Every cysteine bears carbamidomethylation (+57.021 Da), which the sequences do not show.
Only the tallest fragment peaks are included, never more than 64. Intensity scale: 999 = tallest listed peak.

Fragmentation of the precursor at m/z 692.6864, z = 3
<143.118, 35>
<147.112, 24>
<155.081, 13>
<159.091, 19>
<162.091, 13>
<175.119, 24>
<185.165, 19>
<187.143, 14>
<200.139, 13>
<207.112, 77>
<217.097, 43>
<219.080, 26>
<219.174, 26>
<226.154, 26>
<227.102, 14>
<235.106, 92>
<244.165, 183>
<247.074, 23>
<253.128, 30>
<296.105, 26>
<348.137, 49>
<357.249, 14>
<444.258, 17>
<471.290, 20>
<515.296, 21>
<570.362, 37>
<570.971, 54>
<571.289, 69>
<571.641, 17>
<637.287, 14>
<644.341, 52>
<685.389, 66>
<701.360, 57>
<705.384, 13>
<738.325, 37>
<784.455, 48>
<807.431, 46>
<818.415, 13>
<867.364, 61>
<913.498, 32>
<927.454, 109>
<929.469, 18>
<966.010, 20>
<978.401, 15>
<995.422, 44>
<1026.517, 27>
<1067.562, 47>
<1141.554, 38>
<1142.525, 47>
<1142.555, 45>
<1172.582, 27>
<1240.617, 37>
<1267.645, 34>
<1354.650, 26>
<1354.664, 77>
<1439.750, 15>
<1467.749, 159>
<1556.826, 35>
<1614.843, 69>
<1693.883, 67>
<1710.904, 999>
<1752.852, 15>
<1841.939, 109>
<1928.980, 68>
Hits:
- FSMPGFK[+14.0157]GE[+14.0157]GPEVDVNLPK | probable, 90%
Calculated monoisotopic mass: 2075.0398 Da | Mass error: -1.2 ppm | Share of listed intensity explained: 64% | Backbone bonds with an ion: 16 of 18 | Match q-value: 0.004 | Species: Homo sapiens | Residues the ladder does not order: G8-E9, G10-P11
Fragment matches:
y16: 1710.904
y2: 244.165
y17: 1841.939
b2: 235.106
a2: 207.112
y18: 1928.980
y16-NH3: 1693.883
y6: 685.389
y16(3+): 570.971
internal PGFK[+14.0157]GE[+14.0157]: 644.341
b3-H2O: 348.137
y7: 784.455
y10: 1067.562
y15(2+): 807.431
b2-H2O: 217.097
y5: 570.362
y14: 1556.826
y12: 1267.645
y8: 913.498
y2-H2O: 226.154
internal SM: 219.080
y1: 147.112
y4: 471.290
internal PGFK[+14.0157]: 444.258
internal PE: 227.102
y3: 357.249
internal PG: 155.081
y13(2+): 705.384
internal K[+14.0157]G: 200.139

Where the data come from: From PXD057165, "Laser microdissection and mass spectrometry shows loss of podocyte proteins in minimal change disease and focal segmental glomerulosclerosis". The sample comes from Homo sapiens. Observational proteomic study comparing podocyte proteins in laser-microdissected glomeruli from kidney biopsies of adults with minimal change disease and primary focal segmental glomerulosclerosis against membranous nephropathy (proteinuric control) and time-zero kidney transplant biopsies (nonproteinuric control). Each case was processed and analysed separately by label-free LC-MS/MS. The sample: material: kidney glomeruli (laser-microdissected, FFPE biopsy); clinical group: membranous nephropathy. Proteins were cut into peptides with trypsin. Spectra were acquired on Q Exactive.